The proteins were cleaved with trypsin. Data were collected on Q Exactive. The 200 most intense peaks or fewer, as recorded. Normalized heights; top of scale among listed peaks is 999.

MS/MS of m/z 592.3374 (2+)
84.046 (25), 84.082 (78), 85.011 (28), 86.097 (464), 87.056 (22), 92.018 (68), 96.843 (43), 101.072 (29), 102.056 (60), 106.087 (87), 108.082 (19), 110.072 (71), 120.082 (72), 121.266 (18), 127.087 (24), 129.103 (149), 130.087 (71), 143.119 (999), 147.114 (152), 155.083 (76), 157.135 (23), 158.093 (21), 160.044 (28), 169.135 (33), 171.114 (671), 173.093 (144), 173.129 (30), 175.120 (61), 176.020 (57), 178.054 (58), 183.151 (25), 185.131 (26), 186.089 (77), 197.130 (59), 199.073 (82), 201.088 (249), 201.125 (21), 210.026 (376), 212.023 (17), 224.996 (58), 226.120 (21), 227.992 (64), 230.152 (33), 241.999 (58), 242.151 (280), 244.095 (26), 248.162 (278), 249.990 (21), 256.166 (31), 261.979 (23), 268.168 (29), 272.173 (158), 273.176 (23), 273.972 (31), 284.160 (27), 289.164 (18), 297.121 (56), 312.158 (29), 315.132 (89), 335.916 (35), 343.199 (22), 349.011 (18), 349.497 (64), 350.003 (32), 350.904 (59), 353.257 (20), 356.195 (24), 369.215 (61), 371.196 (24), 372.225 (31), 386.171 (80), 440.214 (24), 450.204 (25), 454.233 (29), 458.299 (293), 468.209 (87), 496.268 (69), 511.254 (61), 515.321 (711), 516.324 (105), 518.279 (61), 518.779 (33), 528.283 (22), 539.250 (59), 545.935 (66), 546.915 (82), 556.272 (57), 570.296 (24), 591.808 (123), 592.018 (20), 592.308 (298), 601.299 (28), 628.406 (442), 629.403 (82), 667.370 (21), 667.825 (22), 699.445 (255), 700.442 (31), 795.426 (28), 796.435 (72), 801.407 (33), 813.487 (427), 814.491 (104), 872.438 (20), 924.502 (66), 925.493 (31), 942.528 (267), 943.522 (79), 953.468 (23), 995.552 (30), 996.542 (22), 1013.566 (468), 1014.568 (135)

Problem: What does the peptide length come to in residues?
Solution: It contains 12 residues.

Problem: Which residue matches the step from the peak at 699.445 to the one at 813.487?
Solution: A gap of 114.042 fits asparagine (N), residue mass 114.043.

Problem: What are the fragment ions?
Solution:
143.119 a2
515.321 y5
171.114 b2
1013.566 y10
86.097 imm L/I
628.406 y6
813.487 y8
458.299 y4
242.151 b3
248.162 y2
942.528 y9
699.445 y7
201.088 internal AE
147.114 y1
129.103 y1-H2O
173.093 internal AE-CO
1014.568 y10 isotope
516.324 y5 isotope
814.491 y8 isotope
315.132 internal AEN
468.209 b5-NH3
629.403 y6 isotope
386.171 internal AENA
84.082 imm K-NH3
186.089 internal NA
155.083 internal GP
130.087 y1-NH3
369.215 internal GPIT
102.056 imm E
539.250 b6-NH3
556.272 b6
297.121 internal AEN-H2O
230.152 y2-H2O
700.442 y7 isotope
995.552 y10-H2O
268.168 internal LGP
244.095 internal EN
185.131 internal IA
84.046 imm E-H2O
127.087 internal GP-CO
356.195 internal NALG
371.196 b4
157.135 internal IA-CO
87.056 imm N
528.283 a6
996.542 y10-NH3
343.199 a4
158.093 internal NA-CO

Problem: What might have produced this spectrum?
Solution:
1. GIAENALGPITK, firm, 99%